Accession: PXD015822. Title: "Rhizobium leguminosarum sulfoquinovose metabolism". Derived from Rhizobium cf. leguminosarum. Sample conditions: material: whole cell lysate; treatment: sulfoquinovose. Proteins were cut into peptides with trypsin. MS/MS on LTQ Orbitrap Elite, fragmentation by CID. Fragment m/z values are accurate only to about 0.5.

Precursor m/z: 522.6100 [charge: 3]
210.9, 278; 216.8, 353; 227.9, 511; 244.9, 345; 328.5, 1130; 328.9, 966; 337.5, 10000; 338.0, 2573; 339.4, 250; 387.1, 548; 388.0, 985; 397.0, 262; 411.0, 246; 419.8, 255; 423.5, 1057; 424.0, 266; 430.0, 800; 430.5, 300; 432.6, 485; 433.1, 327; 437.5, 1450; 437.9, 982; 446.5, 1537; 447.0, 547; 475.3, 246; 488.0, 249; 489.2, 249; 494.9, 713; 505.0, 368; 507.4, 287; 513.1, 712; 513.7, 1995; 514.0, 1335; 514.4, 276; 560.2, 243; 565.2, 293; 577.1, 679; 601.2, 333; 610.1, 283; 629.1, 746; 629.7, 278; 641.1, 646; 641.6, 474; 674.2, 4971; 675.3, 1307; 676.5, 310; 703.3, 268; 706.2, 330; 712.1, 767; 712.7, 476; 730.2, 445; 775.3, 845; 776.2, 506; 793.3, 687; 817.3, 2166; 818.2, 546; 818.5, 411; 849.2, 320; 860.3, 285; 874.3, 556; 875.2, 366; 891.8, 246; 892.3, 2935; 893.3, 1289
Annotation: y3 (328.9), y4 (430.0), y5 (577.1), y6 (674.2), y6++ (337.5), y8 (860.3), y13++ (641.1), b9 (706.2), b10 (793.3), b11 (892.3), b11++ (446.5), b10-H2O (775.3), b10-H2O++ (388.0), b11-H2O++ (437.5), y6 isotope (675.3), b10-H2O isotope (776.2), b11 isotope (893.3)
Putative peptide: AAAAGGHAVSVPFTPGR
Assignment confidence: 99%
PTMs: none | Chemical formula: C69H108N22O20 | Theoretical neutral mass: 1564.8110 Da | Precursor mass error: -1.8 ppm | Matched intensity: 53% | Cleavages seen: 7 of 16 | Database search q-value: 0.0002 | Stretches of unproven order: G5-V9, P15-R17